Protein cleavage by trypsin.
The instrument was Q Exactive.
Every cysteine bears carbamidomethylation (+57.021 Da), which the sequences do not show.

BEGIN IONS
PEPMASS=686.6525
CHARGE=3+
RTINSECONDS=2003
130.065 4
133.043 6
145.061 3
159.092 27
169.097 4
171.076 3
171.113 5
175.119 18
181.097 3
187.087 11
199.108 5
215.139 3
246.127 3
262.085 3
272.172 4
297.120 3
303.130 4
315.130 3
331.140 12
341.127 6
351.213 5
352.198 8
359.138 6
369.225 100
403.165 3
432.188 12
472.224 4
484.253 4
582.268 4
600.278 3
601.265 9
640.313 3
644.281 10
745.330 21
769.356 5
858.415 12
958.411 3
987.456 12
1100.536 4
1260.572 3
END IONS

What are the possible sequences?
SGWTPAPTCIEITCDPPR, 99%

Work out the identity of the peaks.
- 133.043: C(cam) immonium
- 145.061: b2
- 159.092: W immonium
- 169.097: PA internal
- 171.113: TP-CO internal
- 175.119: y1
- 181.097: TP-H2O internal
- 199.108: TP internal
- 215.139: IT internal
- 262.085: TC internal
- 272.172: y2
- 331.140: b3
- 341.127: PTC-H2O internal
- 351.213: y3-H2O
- 352.198: y3-NH3
- 359.138: PTC internal
- 369.225: y3
- 403.165: CIE internal
- 432.188: b4
- 472.224: PTCI internal
- 484.253: y4
- 582.268: b6-H2O
- 600.278: b6
- 601.265: PTCIE internal
- 640.313: PAPTCI internal
- 644.281: y5
- 745.330: y6
- 858.415: y7
- 958.411: b9
- 987.456: y8
- 1100.536: y9
- 1260.572: y10

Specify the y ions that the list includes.
y1, y2, y3, y4, y5, y6, y7, y8, y9 and y10.

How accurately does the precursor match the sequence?
m/z calculated: 686.6522. Resulting error: +0.5 ppm.

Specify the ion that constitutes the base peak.
The peak at m/z 369.225 comes from y3, that is, the last 3 residues (PPR), charge 1+.